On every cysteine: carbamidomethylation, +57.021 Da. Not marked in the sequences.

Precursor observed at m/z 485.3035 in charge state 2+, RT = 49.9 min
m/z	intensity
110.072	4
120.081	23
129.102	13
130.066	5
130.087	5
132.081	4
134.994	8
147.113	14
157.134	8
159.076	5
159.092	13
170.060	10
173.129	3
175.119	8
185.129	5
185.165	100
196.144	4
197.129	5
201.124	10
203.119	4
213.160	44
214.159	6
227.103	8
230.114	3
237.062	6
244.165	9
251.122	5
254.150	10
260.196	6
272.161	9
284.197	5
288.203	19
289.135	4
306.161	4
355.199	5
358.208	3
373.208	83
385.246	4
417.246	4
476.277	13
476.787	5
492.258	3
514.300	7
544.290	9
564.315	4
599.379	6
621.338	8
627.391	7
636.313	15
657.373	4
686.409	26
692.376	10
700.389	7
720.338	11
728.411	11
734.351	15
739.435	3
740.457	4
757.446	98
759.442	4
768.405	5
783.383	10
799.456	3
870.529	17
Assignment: VLASLLPEK
Estimated confidence: 99%
Also possible: -
Modifications: none; Chemical formula: C45H80N10O13; Share of listed intensity explained: 61%; Backbone bonds with an ion: 6 of 8; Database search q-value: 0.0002; Source protein: Microtubule-actin cross-linking factor 1, isoforms 1/2/3/4 (Macf1, Q9QXZ0); Species: Mus musculus; Order not fixed by the main ion series: P7-E8
Interpreted peaks:
  185.17 a2
  757.45 y7
  373.21 y3
  213.16 b2
  686.41 y6
  870.53 y8
  147.11 y1
  129.10 y1-H2O
  254.15 int(LAS-H2O)
  201.12 int(SL)
  272.16 int(LAS)
  157.13 int(LA-CO)
  227.10 int(PE)
  599.38 y5
  284.20 b3
  159.08 int(AS)
  185.13 int(LA)
  130.09 y1-NH3
  355.20 y3-H2O
  476.79 prec-NH3++
  385.25 int(LASL)
  173.13 int(SL-CO)
  739.44 y7-H2O
Further peaks fit a co-eluting peptide: QLALWNPK (2+), giving y2 244.17, y3 358.21, y4 544.29, y5 657.37, y6 728.41

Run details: Sample: Mus musculus. The sample: material: primary myoblasts; genotype: floxed control (Tnf flox); time: 2 days differentiation; extract: nuclear protein fraction. Protease used: trypsin. Mass spectrometer: Orbitrap Exploris 480. Fragmentation method: HCD.